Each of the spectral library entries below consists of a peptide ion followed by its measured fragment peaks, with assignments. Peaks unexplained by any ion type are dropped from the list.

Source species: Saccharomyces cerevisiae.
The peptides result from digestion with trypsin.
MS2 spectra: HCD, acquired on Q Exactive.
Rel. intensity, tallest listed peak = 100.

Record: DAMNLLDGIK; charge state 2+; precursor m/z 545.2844
84.081;7 <immonium K-NH3>
86.097;17 <immonium L/I>
87.056;2 <immonium N>
88.040;15 <a1>
104.053;100 <immonium M>
129.102;10 <y1-H2O>
130.086;11 <y1-NH3>
147.113;23 <y1>
159.076;71 <a2>
169.060;2 <b2-H2O>
175.090;5 <int AM-CO>
187.071;43 <b2>
200.140;5 <int NL-CO>
203.084;2 <int AM>
218.095;2 <int MN-CO>
228.134;7 <int NL>
246.090;19 <int MN>
260.196;2 <y2>
286.139;7 <int LDG>
300.101;3 <b3-H2O>
317.218;33 <y3>
318.112;6 <b3>
341.218;3 <int NLL>
359.174;6 <int MNL>
399.223;4 <int LLDG>
414.235;2 <y4-H2O>
415.128;2 <b4-NH3>
432.158;4 <b4>
432.245;22 <y4>
527.317;2 <y5-H2O>
658.413;29 <y6>
755.430;10 <y7-NH3>
772.455;50 <y7>
886.468;5 <y8-NH3>
903.494;21 <y8>
Chance of being right: 0.99

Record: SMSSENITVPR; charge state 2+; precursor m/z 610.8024
86.097;39 <immonium L/I>
191.084;100 <a2>
219.079;64 <b2>
272.171;81 <y2>
371.237;16 <y3>
472.287;47 <y4>
699.415;38 <y6>
828.456;20 <y7>
915.487;34 <y8>
1002.520;94 <y9>
Chance of being right: 0.99

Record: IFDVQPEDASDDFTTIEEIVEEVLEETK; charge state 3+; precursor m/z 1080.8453
228.134;6 <int VQ>
233.164;17 <a2>
243.133;17 <int IE>
248.159;46 <y2>
259.091;26 <int EE>
261.159;21 <b2>
342.131;6 <int PED>
343.161;16 <int DVQ>
344.180;6 <int TIE>
358.160;15 <int VEE>
359.195;24 <y3-H2O>
362.171;6 <int FDV>
372.176;27 <int IEE>
376.186;70 <b3>
377.201;41 <y3>
447.260;27 <a4>
471.243;15 <int EEIV>
473.225;7 <int TIEE>
475.257;39 <b4>
488.231;28 <y4-H2O>
490.230;27 <int FDVQ>
506.245;100 <y4>
575.316;6 <a5>
586.288;7 <b5-NH3>
603.313;98 <b5>
615.226;7 <int PEDASD>
619.329;48 <y5>
718.402;37 <y6>
829.412;18 <b7>
847.437;40 <y7>
944.428;12 <b8>
958.469;12 <y8-H2O>
976.481;70 <y8>
1015.463;13 <b9>
1075.550;100 <y9>
1188.647;36 <y10>
1299.660;6 <y11-H2O>
1317.677;42 <y11>
1332.566;15 <b12>
1333.563;16 <b12 isotope>
1428.706;6 <y12-H2O>
1446.722;65 <y12>
1479.641;11 <b13>
1559.802;16 <y13>
1563.658;6 <b14-NH3>
1660.842;12 <y14>
1663.717;22 <b15-H2O>
1681.739;6 <b15>
Chance of being right: 0.99

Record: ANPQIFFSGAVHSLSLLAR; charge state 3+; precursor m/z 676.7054
169.061;15 <b2-NH3>
173.128;43 <int SL-CO>
175.119;14 <y1>
186.087;17 <b2>
198.124;13 <int PQ-CO>
201.124;14 <int SL>
226.119;100 <int PQ>
228.134;7 <int GAV>
233.165;4 <int IF-CO>
261.159;9 <int IF>
339.203;30 <int PQI>
359.239;6 <y3>
394.172;9 <b4-NH3>
411.196;4 <b4>
439.762;8 <y8-H2O^2+>
448.769;21 <y8^2+>
486.271;8 <int PQIF>
559.357;16 <y5>
562.332;8 <y11^2+>
605.847;24 <y12^2+>
615.014;21 <y17^3+>
672.440;17 <y6>
679.383;32 <y13^2+>
743.915;7 <y14-H2O^2+>
752.917;53 <y14^2+>
759.471;58 <y7>
809.460;43 <y15^2+>
864.978;11 <y16-NH3^2+>
896.531;52 <y8>
922.017;12 <y17^2+>
995.609;12 <y9>
1066.641;4 <y10>
1123.655;16 <y11>
1210.700;20 <y12>
1357.751;10 <y13>
1504.829;8 <y14>
Chance of being right: 0.99

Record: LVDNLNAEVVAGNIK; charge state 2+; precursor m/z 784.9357
129.102;22 <y1-H2O>
185.165;100 <a2>
213.160;25 <b2>
230.077;26 <int DN>
299.171;24 <int LNA>
431.259;25 <y4>
502.297;40 <y5>
601.367;30 <y6>
829.477;62 <y8>
1014.556;69 <y10>
1127.641;21 <y11>
1356.708;22 <y13>
Chance of being right: 0.99